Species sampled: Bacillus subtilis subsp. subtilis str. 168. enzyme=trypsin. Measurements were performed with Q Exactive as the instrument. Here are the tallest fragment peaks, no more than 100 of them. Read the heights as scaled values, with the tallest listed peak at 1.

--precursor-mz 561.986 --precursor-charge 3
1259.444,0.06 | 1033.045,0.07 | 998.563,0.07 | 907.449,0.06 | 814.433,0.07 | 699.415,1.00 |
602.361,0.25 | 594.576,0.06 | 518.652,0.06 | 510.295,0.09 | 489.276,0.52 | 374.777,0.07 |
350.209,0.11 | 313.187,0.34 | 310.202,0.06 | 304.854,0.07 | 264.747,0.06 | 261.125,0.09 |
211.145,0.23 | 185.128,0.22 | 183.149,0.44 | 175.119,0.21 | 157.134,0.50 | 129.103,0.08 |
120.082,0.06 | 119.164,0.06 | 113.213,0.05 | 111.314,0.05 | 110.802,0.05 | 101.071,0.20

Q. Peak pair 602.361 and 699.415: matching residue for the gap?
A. The gap equals 97.054 and corresponds to proline (P), which has a residue mass of 97.053.

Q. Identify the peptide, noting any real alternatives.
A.
  ALQYPILADPLSNLR, probability 99%

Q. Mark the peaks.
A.
175.119  y1
489.276  y4
602.361  y5
699.415  y6
350.209  y6 2+
998.563  y9
185.128  b2
313.187  b3
157.134  a2
183.149  internal PI-CO
211.145  internal PI
261.125  internal YP
510.295  internal PILAD
101.071  imm Q

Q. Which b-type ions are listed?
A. b2 and b3.